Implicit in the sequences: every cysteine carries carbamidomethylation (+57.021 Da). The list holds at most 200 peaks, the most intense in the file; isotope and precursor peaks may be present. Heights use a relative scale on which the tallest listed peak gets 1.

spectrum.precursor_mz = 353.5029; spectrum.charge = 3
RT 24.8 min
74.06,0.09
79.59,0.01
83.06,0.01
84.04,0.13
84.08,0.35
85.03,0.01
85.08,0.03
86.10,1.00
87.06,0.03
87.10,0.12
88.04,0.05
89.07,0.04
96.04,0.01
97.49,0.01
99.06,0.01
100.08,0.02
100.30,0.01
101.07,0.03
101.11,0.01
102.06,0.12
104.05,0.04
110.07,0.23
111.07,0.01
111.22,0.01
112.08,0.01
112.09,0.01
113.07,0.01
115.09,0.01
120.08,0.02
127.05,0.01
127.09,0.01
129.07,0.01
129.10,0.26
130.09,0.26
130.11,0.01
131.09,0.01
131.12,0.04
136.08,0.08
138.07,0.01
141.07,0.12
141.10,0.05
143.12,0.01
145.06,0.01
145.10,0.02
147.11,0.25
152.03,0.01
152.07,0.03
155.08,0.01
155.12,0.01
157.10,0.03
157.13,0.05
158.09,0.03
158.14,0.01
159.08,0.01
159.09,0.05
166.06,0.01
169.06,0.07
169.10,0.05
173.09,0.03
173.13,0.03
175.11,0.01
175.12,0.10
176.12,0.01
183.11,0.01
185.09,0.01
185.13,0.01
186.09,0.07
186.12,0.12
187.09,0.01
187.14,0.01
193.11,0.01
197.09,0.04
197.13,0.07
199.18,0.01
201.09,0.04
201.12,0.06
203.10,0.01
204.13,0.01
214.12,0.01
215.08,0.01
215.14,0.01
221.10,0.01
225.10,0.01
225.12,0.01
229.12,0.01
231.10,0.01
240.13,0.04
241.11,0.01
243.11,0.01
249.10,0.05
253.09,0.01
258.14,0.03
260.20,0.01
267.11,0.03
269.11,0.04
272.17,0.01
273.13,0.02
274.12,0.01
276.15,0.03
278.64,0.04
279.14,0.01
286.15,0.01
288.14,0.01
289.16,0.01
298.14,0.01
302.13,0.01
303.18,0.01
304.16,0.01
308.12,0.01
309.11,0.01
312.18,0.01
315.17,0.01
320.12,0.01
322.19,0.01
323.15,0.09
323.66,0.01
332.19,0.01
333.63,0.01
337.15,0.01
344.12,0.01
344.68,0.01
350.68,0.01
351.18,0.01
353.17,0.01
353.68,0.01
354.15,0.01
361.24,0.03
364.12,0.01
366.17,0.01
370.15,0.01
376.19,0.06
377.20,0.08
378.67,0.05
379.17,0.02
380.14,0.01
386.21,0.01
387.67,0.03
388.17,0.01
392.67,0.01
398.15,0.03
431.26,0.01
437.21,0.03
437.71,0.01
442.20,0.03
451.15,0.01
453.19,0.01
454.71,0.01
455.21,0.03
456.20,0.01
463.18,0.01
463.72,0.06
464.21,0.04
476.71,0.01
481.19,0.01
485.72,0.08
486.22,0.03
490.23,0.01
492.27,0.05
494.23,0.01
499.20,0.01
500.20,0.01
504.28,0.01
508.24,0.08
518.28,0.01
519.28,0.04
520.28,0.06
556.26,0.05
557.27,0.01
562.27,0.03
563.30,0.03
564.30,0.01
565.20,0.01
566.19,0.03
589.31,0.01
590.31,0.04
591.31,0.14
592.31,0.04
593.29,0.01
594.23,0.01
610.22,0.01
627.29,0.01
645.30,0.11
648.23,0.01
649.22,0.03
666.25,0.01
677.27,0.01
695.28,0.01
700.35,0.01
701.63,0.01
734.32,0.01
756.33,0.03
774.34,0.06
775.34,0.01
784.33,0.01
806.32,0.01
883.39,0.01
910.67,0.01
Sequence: ANVEHMTEK
Confidence in the match: confident, 99%
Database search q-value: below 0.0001; Protein: ATP-dependent 6-phosphofructokinase, liver type (Pfkl, P12382); Position in protein: 606-614; Protein's organism: Mus musculus; Neutral mass: 1057.487 Da; Stretches of unproven order: none
Assignments: 74.06 [y1 2+]; 84.04 [imm E-H2O]; 84.08 [imm K-NH3]; 85.08 [imm K-NH3 M+1]; 87.06 [imm N]; 101.11 [imm K]; 102.06 [imm E]; 104.05 [imm M]; 110.07 [imm H]; 111.07 [imm H M+1]; 129.10 [y1-H2O]; 130.09 [y1-NH3]; 130.11 [y1-H2O M+1]; 131.09 [y1-NH3 M+1]; 147.11 [y1]; 158.09 [a2]; 169.06 [b2-NH3]; 186.09 [b2]; 187.09 [b2 M+1]; 258.14 [y2-H2O]; 276.15 [y2]; 323.15 [y5 2+]; 323.66 [y5 2+ M+1]; 366.17 [internal-VEH]; 370.15 [internal-HMT]; 377.20 [y3]; 378.67 [y6-H2O 2+]; 379.17 [y6-H2O 2+ M+1]; 380.14 [internal-EHM-H2O]; 387.67 [y6 2+]; 388.17 [y6 2+ M+1]; 398.15 [internal-EHM]; 437.21 [y7 2+]; 437.71 [y7 2+ M+1]; 485.72 [y8-NH3 2+]; 486.22 [y8-NH3 2+ M+1]; 490.23 [y4-H2O]; 494.23 [y8 2+]; 499.20 [internal-EHMT]; 500.20 [internal-EHMT M+1]; 508.24 [y4]; 627.29 [y5-H2O]; 645.30 [y5]; 756.33 [y6-H2O]; 774.34 [y6]

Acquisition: The sample derives from Mus musculus. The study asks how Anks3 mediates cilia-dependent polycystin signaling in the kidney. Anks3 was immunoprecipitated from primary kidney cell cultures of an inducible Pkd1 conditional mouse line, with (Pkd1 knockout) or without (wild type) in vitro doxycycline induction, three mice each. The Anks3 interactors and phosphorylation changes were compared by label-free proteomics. Experimental condition: strain: Pkd1 flox/flox; Pax8rtTA; TetOCre; material: primary kidney cell culture; extract: anti-Anks3 immunoprecipitate, 75 kDa gel band. Digestion was done with trypsin. Acquisition was done on Q Exactive Plus.